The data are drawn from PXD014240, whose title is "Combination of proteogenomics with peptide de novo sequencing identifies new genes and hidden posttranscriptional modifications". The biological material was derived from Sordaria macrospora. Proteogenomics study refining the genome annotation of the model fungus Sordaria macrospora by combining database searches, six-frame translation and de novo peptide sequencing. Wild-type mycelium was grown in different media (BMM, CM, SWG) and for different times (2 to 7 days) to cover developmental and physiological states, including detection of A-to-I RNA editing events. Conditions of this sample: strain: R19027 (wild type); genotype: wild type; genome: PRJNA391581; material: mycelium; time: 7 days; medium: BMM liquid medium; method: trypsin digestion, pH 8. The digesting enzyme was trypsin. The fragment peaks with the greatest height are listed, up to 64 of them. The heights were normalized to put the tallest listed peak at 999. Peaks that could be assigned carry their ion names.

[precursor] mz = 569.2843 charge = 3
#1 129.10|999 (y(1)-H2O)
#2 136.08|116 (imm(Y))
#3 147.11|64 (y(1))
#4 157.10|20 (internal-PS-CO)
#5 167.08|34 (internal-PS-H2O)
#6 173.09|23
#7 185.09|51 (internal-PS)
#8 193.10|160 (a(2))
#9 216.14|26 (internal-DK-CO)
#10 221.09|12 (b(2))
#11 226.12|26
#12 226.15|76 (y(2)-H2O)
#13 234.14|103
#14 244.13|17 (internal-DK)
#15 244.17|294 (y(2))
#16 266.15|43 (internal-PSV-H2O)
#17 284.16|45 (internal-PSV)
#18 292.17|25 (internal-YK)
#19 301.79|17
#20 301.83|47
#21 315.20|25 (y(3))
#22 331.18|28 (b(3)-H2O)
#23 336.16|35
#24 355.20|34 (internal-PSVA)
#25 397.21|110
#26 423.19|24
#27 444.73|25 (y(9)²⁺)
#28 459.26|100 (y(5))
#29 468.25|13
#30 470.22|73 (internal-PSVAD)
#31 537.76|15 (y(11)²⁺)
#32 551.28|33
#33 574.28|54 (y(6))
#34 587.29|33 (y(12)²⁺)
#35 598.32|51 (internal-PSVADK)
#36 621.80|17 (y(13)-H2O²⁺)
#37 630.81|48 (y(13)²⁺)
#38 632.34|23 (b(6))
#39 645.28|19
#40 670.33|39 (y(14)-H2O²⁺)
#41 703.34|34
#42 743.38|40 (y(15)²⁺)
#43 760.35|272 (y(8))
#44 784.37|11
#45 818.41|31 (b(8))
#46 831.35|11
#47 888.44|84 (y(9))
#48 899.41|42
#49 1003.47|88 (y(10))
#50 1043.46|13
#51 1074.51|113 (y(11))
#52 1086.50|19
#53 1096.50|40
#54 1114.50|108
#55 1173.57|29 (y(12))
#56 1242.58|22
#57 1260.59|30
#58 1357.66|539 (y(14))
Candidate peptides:
  GYKPSVADKGEDGSAPK [very strong, 99%]
Mods: none; Mass error: -0.5 ppm; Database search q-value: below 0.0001; Source protein: Uncharacterized protein (SMACR_02079, A0A8S8ZK81); Position in protein: 664-680; Species: Sordaria macrospora; Observed mass: 1704.831 Da